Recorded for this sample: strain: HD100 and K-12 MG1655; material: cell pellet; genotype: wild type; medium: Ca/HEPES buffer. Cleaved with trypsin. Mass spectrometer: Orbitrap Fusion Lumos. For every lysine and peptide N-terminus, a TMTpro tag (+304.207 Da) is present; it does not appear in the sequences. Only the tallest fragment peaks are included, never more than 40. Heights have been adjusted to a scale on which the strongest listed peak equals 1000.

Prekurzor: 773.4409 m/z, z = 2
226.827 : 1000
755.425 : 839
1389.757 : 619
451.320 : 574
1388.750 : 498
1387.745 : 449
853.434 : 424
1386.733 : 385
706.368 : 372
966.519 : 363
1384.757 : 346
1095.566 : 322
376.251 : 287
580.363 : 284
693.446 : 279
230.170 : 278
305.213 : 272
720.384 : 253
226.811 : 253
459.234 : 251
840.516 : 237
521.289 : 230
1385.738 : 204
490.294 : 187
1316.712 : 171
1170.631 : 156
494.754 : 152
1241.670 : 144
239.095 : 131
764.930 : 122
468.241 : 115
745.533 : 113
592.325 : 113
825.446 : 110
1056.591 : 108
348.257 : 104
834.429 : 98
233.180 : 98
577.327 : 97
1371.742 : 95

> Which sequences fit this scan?
ANSEFLEK
Est. probability: 0.99

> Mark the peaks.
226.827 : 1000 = ?
755.425 : 839 = ?
1389.757 : 619 = ?
451.320 : 574 = y1
1388.750 : 498 = ?
1387.745 : 449 = ?
853.434 : 424 = b5
1386.733 : 385 = ?
706.368 : 372 = b4
966.519 : 363 = b6
1384.757 : 346 = ?
1095.566 : 322 = b7
376.251 : 287 = b1
580.363 : 284 = y2
693.446 : 279 = y3
230.170 : 278 = ?
305.213 : 272 = intact tag
720.384 : 253 = ?
226.811 : 253 = ?
459.234 : 251 = ?
840.516 : 237 = y4
521.289 : 230 = ?
1385.738 : 204 = ?
490.294 : 187 = b2
1316.712 : 171 = ?
1170.631 : 156 = y7
494.754 : 152 = ?
1241.670 : 144 = ?
239.095 : 131 = ?
764.930 : 122 = precursor-NH3 2+
468.241 : 115 = ?
745.533 : 113 = ?
592.325 : 113 = ?
825.446 : 110 = a5
1056.591 : 108 = y6
348.257 : 104 = a1
834.429 : 98 = ?
233.180 : 98 = ?
577.327 : 97 = b3
1371.742 : 95 = ?

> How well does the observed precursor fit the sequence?
With a calculated m/z of 773.4421, the error comes to -1.5 ppm.